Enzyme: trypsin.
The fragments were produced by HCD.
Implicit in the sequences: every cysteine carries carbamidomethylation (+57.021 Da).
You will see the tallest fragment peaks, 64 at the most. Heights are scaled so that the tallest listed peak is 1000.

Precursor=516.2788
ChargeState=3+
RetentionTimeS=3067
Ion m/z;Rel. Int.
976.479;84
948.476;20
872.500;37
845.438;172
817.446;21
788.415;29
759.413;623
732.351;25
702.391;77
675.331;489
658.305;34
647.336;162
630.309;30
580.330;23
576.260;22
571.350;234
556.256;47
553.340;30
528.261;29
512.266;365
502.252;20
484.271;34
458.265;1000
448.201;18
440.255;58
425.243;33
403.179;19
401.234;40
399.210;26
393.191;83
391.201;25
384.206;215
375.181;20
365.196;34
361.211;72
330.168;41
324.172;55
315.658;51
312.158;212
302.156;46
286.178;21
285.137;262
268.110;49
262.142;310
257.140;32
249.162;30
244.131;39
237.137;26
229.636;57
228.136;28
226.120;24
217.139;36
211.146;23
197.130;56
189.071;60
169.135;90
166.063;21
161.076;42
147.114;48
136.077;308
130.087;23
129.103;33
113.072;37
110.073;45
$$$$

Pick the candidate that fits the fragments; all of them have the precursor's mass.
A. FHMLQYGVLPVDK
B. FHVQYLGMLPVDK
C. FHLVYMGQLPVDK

B = FHVQYLGMLPVDK.

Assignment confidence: almost certain
Matched peaks: 147.114 is y1; 262.142 is y2; 361.211 is y3; 458.265 is y4; 229.636 is y4^2; 571.350 is y5; 286.178 is y5^2; 702.391 is y6; 759.413 is y7; 872.500 is y8; 285.137 is b2; 384.206 is b3; 512.266 is b4; 675.331 is b5; 788.415 is b6; 845.438 is b7; 976.479 is b8; 129.103 is y1-18; 130.087 is y1-17; 244.131 is y2-18; 440.255 is y4-18; 553.340 is y5-18; 658.305 is b5-17; 257.140 is a2; 484.271 is a4; 647.336 is a5; 817.446 is a7; 161.076 is internal GM-28; 169.135 is internal PV-28; 189.071 is internal GM; 197.130 is internal PV; 211.146 is internal LP; 228.136 is internal VQ; 237.137 is internal HV; 302.156 is internal LGM; 312.158 is internal PVD; 365.196 is internal HVQ; 391.201 is internal VQY; 399.210 is internal GMLP; 425.243 is internal LPVD; 528.261 is internal HVQY; 110.073 is immonium H; 136.077 is immonium Y